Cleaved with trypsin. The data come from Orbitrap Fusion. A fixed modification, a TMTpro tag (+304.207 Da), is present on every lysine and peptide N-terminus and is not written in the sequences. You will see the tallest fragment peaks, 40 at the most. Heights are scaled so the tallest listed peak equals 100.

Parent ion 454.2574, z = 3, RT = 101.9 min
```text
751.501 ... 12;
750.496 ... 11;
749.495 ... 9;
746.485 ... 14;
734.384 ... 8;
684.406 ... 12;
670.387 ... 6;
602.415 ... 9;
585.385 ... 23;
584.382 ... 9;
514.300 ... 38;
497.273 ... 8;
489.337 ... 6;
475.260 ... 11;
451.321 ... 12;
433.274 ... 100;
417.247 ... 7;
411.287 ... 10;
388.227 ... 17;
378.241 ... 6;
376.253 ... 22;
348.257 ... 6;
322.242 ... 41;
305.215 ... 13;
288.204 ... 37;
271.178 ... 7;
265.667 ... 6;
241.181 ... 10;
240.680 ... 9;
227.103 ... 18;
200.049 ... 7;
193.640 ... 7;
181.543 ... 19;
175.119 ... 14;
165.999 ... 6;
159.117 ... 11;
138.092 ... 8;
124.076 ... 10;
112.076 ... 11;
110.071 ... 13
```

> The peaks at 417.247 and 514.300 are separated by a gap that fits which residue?
The separation is 97.053, consistent with proline (P) at residue mass 97.053.

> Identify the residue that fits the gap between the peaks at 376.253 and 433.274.
Gap: 57.021 | Match: glycine (G) | Residue mass: 57.021

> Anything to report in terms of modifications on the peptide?
Yes. Present: oxidation on M4.

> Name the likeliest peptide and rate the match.
* AGPM[Oxidation]GLPEIR (confidence 0.99)

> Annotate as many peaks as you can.
175.119 -> y1, 227.103 -> int PE, 271.178 -> y2-NH3, 288.204 -> y2, 305.215 -> tag ion, 348.257 -> a1, 376.253 -> b1, 417.247 -> y3, 433.274 -> b2, 497.273 -> y4-NH3, 514.300 -> y4, 670.387 -> b5-CH4SO, 684.406 -> y6, 734.384 -> b5

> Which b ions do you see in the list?
b1, b2 and b5.

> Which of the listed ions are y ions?
y1, y2, y3, y4 and y6.

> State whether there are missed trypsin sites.
The peptide contains none.